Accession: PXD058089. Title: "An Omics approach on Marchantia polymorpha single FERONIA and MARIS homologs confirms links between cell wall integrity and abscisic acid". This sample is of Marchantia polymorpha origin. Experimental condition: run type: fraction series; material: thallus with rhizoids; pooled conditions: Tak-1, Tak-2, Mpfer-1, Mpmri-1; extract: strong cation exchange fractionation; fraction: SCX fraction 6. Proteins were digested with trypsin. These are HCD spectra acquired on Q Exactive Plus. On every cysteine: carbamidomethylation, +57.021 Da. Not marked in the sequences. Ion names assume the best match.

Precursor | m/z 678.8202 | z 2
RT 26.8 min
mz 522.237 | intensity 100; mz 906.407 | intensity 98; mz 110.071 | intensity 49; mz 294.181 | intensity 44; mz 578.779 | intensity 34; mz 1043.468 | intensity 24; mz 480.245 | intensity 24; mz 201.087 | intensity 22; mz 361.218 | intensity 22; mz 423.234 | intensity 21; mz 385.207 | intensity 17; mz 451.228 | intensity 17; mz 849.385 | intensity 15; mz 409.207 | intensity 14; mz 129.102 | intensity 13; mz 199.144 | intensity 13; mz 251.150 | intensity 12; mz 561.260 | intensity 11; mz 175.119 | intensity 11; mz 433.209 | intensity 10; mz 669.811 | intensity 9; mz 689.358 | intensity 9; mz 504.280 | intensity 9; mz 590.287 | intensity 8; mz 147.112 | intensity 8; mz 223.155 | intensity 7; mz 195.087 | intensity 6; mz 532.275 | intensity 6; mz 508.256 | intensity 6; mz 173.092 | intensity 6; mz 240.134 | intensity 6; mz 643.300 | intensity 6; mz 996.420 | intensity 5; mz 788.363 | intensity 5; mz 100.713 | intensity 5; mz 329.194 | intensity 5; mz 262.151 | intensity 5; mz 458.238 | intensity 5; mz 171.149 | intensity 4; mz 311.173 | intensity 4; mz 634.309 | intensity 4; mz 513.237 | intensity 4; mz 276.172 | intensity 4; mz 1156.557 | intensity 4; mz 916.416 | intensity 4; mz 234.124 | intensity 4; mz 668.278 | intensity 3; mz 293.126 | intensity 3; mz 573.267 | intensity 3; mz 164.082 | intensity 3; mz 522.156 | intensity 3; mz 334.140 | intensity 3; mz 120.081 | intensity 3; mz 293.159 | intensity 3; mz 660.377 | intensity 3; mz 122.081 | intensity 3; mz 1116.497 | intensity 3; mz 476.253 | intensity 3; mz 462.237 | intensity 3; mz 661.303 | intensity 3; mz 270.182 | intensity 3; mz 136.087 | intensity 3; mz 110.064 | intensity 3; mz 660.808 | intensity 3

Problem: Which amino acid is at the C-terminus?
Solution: Arginine [R].

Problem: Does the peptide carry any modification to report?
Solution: No, nothing to report.

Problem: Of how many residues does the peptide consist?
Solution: 12 residues.

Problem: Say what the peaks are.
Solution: 175.119 [y1 +R], 262.151 [y2 +S], 361.218 [y3 +V], 590.287 [y5 +ND], 689.358 [y6 +V], 849.385 [y7 +C], 906.407 [y8 +G], 1043.468 [y9 +H], 522.237 [y9²⁺], 1156.557 [y10 +L], 578.779 [y10²⁺], 643.300 [y11²⁺ +E], 201.087 [b2 +AE], 451.228 [b4 +LH], 508.256 [b5 +G], 668.278 [b6 +C], 996.420 [b9 +VND], 458.238 [y4-H2O], 573.267 [y5-NH3], 513.237 [y9-H2O²⁺], 173.092 [a2], 423.234 [a4], 669.811 [precursor-H2O²⁺], 195.087 [internal HG], 223.155 [internal LH-CO], 251.150 [internal LH], 110.071 [Imm-H]

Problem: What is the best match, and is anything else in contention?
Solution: AELHGCVNDVSR
Match confidence: 99%
Not ruled out: none in contention

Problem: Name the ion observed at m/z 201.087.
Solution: The signal at m/z 201.087 is annotated b2: the first 2 residues (AE), charge 1+.

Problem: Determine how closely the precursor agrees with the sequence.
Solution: The expected m/z is 678.8199, making the error +0.5 ppm.

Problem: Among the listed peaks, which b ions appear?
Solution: b2, b4, b5, b6 and b9.